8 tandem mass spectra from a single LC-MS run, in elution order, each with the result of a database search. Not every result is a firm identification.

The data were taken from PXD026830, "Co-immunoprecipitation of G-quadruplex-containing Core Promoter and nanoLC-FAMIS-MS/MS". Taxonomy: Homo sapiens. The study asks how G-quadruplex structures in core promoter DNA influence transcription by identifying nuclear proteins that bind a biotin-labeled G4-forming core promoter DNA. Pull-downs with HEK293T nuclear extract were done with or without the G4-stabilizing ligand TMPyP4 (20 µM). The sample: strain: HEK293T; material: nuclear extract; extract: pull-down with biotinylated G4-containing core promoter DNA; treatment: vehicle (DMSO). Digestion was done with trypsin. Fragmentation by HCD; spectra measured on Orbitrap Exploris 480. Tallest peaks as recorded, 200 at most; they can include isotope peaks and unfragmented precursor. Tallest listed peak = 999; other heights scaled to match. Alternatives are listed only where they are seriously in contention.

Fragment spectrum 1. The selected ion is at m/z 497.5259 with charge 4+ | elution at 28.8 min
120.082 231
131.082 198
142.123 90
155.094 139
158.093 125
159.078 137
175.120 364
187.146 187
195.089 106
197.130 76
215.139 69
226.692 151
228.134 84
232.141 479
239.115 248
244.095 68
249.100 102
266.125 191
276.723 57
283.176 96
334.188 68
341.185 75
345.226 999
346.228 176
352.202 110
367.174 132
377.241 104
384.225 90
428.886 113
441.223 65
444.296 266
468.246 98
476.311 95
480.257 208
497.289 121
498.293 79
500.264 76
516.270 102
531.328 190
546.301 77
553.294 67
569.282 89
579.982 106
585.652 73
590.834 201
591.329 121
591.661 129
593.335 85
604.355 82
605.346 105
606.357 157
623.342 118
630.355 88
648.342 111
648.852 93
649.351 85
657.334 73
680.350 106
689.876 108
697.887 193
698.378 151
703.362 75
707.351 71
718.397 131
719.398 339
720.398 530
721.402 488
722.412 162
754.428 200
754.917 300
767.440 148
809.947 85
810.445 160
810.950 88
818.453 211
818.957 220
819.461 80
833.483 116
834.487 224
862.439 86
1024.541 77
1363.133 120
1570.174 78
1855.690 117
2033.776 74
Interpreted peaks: 158.093 y1-NH3; 175.120 y1; 187.146 a2; 197.130 b2-H2O; 215.139 b2; 232.141 y2; 334.188 b3-H2O; 345.226 y3; 346.228 y3+i; 352.202 b3; 367.174 internal THQ; 444.296 y4; 480.257 b4; 531.328 y5; 590.834 y11(2+); 593.335 b5; 623.342 b11(2+); 648.342 y12(2+); 697.887 y13(2+); 754.428 y14(2+); 809.947 y15-NH3(2+); 810.445 y15-NH3(2+)+i; 810.950 y15-NH3(2+)+2i; 818.453 y15(2+); 818.957 y15(2+)+i; 819.461 y15(2+)+2i; 1024.541 y10
Ranked matches:
  ITHQIVDRPGQQT[-18.0106]SVIGR | highly likely, 85%
Intensity explained: 41%

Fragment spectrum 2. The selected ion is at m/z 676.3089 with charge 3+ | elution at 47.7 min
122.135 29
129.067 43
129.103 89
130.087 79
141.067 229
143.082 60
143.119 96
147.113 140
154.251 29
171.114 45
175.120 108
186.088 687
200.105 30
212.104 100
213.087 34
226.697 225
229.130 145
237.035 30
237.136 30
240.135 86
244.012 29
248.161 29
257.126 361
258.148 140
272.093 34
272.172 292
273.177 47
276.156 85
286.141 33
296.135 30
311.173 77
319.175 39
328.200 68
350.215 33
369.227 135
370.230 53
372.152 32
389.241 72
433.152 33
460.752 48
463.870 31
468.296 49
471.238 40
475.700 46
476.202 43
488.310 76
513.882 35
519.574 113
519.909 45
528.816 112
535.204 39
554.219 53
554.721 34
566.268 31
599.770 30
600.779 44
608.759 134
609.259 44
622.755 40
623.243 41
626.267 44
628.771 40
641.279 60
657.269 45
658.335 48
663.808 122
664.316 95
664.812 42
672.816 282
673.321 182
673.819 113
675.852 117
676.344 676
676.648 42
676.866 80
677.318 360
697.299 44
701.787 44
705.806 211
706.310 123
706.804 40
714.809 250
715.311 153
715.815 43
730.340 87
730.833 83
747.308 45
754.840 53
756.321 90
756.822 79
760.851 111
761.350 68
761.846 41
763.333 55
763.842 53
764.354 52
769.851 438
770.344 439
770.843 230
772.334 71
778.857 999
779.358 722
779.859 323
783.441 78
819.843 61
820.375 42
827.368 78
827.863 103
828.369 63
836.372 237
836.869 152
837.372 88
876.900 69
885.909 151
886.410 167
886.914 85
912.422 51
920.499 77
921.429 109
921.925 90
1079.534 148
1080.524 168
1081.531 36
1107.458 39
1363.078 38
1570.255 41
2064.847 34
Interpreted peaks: 129.067 internal GA; 129.103 y1-H2O; 130.087 y1-NH3; 143.082 internal AA; 143.119 internal AV-CO; 147.113 y1; 171.114 internal AV; 186.088 b3; 200.105 internal GAA; 213.087 internal DP; 229.130 a4; 237.136 internal HV; 257.126 b4; 258.148 y2-H2O; 276.156 y2; 286.141 internal AVD; 296.135 internal HSA; 389.241 y3; 460.752 y8(2+); 488.310 y4; 622.755 b13(2+); 657.269 b14-H2O(2+); 663.808 y12-H2O(2+); 672.816 y12(2+); 673.321 y12(2+)+i; 673.819 y12(2+)+2i; 701.787 b15(2+); 730.340 y13(2+); 769.851 y14-H2O(2+); 778.857 y14(2+); 779.358 y14(2+)+i; 779.859 y14(2+)+2i; 783.441 y7; 819.843 b17(2+); 827.368 b10; 827.863 y15-NH3(2+); 828.369 y15-NH3(2+)+i; 836.372 y15(2+); 836.869 y15(2+)+i; 837.372 y15(2+)+2i; 876.900 y16-H2O(2+); 885.909 y16(2+); 886.410 y16(2+)+i; 886.914 y16(2+)+2i; 912.422 y17-H2O(2+); 920.499 y8; 921.429 y17(2+); 921.925 y17(2+)+i
Ranked matches:
  GGAAVDPDSGLEHSAHVLEK + a calcium ion in place of two protons (+37.947 Da) (site open) | highly likely, 90%

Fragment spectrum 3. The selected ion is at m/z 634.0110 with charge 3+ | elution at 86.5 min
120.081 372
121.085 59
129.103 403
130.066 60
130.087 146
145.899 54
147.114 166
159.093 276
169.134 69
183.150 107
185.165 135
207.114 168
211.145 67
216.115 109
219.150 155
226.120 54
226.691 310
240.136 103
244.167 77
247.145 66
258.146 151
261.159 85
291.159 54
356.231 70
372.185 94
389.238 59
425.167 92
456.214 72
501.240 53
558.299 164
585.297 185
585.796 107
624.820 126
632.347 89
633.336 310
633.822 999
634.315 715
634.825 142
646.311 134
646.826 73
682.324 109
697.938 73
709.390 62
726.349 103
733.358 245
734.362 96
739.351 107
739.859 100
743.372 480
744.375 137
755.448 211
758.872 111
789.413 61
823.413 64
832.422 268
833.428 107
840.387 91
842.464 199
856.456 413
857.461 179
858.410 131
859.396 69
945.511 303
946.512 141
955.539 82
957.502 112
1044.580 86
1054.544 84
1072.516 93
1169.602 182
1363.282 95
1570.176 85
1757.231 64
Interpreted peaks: 129.103 y1-H2O; 130.087 y1-NH3; 147.114 y1; 159.093 immonium W; 211.145 b2-NH3; 356.231 b3; 372.185 b7(2+); 558.299 b5; 726.349 b7-NH3; 733.358 y5; 734.362 y5+i; 743.372 b7; 744.375 b7+i; 832.422 y6; 833.428 y6+i; 856.456 b8; 857.461 b8+i; 945.511 y7; 946.512 y7+i; 955.539 b9; 1044.580 y8
Ranked matches:
  KVQSDGQIVLVD[+57.0215]DWIK | less likely, 35%
  KVQSDGQIVLVDD[+57.0215]WIK | less likely, 35%
Same sequence; the site is what is uncertain.

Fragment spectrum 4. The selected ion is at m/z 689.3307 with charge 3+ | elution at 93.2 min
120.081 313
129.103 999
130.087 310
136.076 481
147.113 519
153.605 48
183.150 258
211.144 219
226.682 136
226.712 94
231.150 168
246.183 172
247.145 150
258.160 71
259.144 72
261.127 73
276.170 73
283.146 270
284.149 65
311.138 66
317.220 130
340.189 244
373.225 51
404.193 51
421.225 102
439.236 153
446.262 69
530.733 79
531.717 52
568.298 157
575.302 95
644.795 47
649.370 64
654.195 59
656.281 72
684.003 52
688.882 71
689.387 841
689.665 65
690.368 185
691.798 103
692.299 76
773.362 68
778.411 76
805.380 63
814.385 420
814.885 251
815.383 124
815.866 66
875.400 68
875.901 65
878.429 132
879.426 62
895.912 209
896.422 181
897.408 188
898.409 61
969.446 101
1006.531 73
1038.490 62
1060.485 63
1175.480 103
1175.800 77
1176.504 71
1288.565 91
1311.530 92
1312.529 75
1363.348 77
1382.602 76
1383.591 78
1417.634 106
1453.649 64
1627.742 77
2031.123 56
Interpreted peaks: 120.081 immonium F; 129.103 y1-H2O; 130.087 y1-NH3; 136.076 immonium Y; 147.113 y1; 183.150 internal PL-CO; 211.144 internal PL; 246.183 y2; 258.160 b2-H2O; 259.144 b2-NH3; 261.127 internal YP; 276.170 b2; 283.146 internal FY-CO; 284.149 internal FY-CO+i; 311.138 internal FY; 317.220 y3; 340.189 internal PLE; 421.225 b3-H2O; 439.236 b3; 446.262 y4; 530.733 y9(2+); 568.298 internal PLEID; 575.302 y5; 644.795 y11(2+); 649.370 b5; 778.411 b6; 805.380 y14-H2O(2+); 814.385 y14(2+); 814.885 y14(2+)+i; 815.383 y14(2+)+2i; 875.400 b14(2+); 875.901 b14(2+)+i; 895.912 y15(2+); 897.408 y8; 898.409 y8+i; 969.446 y16(2+); 1006.531 b8; 1175.480 y10; 1288.565 y11; 1417.634 y12; 1627.742 y14
Ranked matches:
  KFYPLEIDYGQDEEAVK and a sodium ion in place of a proton (+21.982 Da), position not fixed by the fragments | highly likely, 90%

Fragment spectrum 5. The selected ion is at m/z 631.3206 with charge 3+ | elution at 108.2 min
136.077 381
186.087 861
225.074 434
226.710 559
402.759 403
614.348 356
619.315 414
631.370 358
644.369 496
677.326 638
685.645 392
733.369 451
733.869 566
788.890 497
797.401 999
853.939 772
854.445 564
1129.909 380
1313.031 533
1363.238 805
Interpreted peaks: 186.087 b2; 619.315 y10(2+); 644.369 y5; 733.369 y12(2+); 733.869 y12(2+)+i; 788.890 y13-NH3(2+); 797.401 y13(2+); 853.939 y14(2+); 854.445 y14(2+)+i
Ranked matches:
  ANLQIDQINTDLNLER + a sodium ion in place of a proton (+21.982 Da) (site open) | about even, 40%

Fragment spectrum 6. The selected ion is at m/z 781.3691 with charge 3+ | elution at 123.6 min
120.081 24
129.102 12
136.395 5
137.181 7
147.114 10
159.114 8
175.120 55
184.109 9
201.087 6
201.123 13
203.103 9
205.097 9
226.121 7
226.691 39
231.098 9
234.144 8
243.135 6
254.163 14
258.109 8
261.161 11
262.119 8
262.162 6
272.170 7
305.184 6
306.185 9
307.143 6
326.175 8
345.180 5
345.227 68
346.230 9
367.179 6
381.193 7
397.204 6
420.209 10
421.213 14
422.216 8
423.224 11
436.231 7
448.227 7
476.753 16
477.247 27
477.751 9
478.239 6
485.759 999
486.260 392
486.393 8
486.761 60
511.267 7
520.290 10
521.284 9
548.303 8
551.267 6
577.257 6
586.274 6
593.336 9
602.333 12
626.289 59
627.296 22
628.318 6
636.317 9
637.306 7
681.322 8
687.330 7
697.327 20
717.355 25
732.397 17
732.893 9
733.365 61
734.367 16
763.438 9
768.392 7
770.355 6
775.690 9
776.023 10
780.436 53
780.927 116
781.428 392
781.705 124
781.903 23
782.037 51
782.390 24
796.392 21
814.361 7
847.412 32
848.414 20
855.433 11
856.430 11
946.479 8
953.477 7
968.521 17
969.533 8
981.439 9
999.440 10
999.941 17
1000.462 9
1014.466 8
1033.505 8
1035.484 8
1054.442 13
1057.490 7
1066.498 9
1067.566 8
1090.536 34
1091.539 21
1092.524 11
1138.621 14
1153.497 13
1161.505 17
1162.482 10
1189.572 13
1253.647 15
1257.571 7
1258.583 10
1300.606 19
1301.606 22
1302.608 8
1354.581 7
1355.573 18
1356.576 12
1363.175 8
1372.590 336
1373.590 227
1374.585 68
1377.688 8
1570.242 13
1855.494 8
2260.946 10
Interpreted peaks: 120.081 immonium F; 175.120 y1; 184.109 a2; 205.097 internal GF; 254.163 internal PR; 258.109 internal DAA; 345.227 y3; 346.230 y3+i; 476.753 y9-H2O(2+); 477.247 y9-NH3(2+); 477.751 y9-NH3(2+)+i; 485.759 y9(2+); 486.260 y9(2+)+i; 486.761 y9(2+)+2i; 511.267 internal PRDAA; 602.333 y6; 626.289 internal PRDAAD; 627.296 internal PRDAAD+i; 717.355 y7; 775.690 parent-NH3(3+); 776.023 parent-NH3(3+)+i; 953.477 y9-NH3; 981.439 b9; 999.440 b18(2+); 999.941 b18(2+)+i; 1057.490 y19-NH3(2+); 1257.571 b11; 1258.583 b11+i; 1354.581 b12-H2O; 1355.573 b12-NH3; 1356.576 b12-NH3+i; 1372.590 b12; 1373.590 b12+i; 1374.585 b12+2i
Ranked matches:
  NPPGFAFVEFEDPRDAADAVR with a sodium ion in place of a proton (+21.982 Da) (unlocalised) | about even, 40%

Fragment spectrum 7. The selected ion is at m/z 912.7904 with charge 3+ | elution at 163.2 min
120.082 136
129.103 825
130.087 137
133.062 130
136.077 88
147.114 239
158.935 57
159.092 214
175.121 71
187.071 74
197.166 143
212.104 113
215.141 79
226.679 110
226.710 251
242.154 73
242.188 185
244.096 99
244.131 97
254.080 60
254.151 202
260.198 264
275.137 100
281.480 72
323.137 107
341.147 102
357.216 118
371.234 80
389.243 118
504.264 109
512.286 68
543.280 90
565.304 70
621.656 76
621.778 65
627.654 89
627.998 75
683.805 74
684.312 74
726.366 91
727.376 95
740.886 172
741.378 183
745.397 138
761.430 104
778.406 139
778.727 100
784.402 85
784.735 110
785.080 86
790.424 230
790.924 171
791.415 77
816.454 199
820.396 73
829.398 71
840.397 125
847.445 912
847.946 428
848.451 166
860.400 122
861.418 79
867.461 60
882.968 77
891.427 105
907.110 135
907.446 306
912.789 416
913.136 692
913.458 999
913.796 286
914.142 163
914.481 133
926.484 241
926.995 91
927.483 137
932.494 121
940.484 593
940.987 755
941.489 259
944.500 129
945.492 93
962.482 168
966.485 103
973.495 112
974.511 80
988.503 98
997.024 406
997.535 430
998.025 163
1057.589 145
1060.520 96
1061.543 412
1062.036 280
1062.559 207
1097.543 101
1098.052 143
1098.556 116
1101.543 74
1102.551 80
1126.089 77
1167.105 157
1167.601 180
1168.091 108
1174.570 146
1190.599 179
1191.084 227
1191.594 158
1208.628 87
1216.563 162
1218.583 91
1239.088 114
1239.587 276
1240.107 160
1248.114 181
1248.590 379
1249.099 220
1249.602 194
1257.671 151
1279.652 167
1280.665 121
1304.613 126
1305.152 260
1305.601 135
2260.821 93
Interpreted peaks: 129.103 y1-H2O; 130.087 y1-NH3; 147.114 y1; 242.188 b2; 260.198 y2; 357.216 b3; 371.234 y3-H2O; 389.243 y3; 504.264 y4; 543.280 b5; 727.376 b7-H2O; 745.397 y6; 816.454 y7; 840.397 b15(2+); 860.400 b8; 907.110 parent-NH3(3+); 907.446 parent-NH3(3+)+i; 912.789 parent(3+); 926.484 y8-H2O; 927.483 y8-H2O+i; 944.500 y8; 945.492 a9; 973.495 b9; 1057.589 y9; 1060.520 b19(2+); 1097.543 y19(2+); 1098.052 y19(2+)+i; 1098.556 y19(2+)+2i; 1101.543 b10; 1102.551 b10+i; 1174.570 b21(2+); 1190.599 y21(2+); 1208.628 y10; 1216.563 b11; 1239.088 b22(2+); 1239.587 y22-NH3(2+); 1248.114 y22(2+); 1279.652 y11; 1280.665 y11+i; 1304.613 y23(2+)
Ranked matches:
  KLDGETTDLQDQIAELQAQIDELK with a sodium ion in place of a proton (+21.982 Da); the site is not settled | highly likely, 90%

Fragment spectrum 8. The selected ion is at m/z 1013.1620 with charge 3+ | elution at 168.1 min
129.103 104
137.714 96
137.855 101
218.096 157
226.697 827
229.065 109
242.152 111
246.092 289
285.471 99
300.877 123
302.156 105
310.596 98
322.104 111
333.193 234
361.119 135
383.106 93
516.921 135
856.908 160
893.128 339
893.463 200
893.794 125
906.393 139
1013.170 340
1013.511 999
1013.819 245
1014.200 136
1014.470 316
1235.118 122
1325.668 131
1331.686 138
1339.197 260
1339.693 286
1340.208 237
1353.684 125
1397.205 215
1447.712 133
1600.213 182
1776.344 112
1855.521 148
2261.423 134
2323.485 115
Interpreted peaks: 129.103 y1-H2O; 218.096 a2; 229.065 b2-NH3; 246.092 b2; 333.193 y2; 361.119 b3; 856.908 b15(2+); 893.128 y23(3+); 893.463 y23(3+)+i; 893.794 y23(3+)+2i; 1013.170 parent(3+); 1013.511 parent(3+)+i; 1325.668 y11; 1339.197 y23(2+); 1339.693 y23(2+)+i; 1447.712 b13
Ranked matches:
  NMDPLNDNIATLLHQSSDKFVSELWK with a sodium ion in place of a proton (+21.982 Da); the site is not settled | about even, 40%